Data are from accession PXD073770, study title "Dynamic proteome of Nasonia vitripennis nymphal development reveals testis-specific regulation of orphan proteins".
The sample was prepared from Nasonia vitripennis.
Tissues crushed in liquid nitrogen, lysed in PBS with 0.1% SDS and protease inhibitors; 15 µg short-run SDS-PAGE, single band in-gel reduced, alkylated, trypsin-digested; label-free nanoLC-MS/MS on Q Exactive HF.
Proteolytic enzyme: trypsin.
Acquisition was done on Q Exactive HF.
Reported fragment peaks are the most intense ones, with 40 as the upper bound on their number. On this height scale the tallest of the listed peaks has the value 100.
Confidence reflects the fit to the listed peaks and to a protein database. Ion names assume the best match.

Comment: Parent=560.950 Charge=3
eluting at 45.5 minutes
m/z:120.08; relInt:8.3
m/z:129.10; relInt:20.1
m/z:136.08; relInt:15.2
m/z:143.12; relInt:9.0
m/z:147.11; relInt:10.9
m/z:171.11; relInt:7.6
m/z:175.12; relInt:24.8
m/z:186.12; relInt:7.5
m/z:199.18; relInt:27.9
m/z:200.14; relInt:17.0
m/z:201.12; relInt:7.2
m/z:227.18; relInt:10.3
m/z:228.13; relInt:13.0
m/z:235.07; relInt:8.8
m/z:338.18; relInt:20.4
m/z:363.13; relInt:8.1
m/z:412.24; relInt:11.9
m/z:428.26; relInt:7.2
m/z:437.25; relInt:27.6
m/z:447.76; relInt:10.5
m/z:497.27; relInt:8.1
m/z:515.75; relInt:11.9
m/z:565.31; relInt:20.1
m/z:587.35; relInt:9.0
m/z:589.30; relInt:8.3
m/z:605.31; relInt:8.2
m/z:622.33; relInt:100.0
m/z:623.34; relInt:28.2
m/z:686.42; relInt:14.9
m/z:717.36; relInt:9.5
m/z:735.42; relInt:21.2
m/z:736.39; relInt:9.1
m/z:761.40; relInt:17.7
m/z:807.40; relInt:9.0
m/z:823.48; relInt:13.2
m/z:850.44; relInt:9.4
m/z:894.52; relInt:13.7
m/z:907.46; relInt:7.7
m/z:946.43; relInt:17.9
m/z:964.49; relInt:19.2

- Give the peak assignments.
  y1 +R 175.12 | y2 +Y 338.18 | y3 +V 437.25 | y4 +Q 565.31 | y5 +G 622.33 | y6 +L 735.42 | y7 +D 850.44 | y8 +G 907.46 | y9 +G 964.49 | b2 +II 227.18 | b5 +SM(+15.99)Q 589.30 | b6 +Q 717.36 | b9 +GGD 946.43 | y5-NH3 605.31 | a2 199.18 | internal LG-CO 143.12 | internal LG 171.11 | internal QV-CO 200.14 | internal IS 201.12 | internal QV 228.13 | internal SM(+15.99) 235.07 | internal SM(+15.99)Q 363.13 | immonium Y 136.08

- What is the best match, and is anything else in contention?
    IISM(+15.99)QQGGDLGQVYR | high, 99%

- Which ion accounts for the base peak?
  For m/z 622.33, the assignment is y5: the last 5 residues (GQVYR), charge 1+.

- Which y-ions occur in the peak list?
  y1, y2, y3, y4, y5, y6, y7, y8 and y9.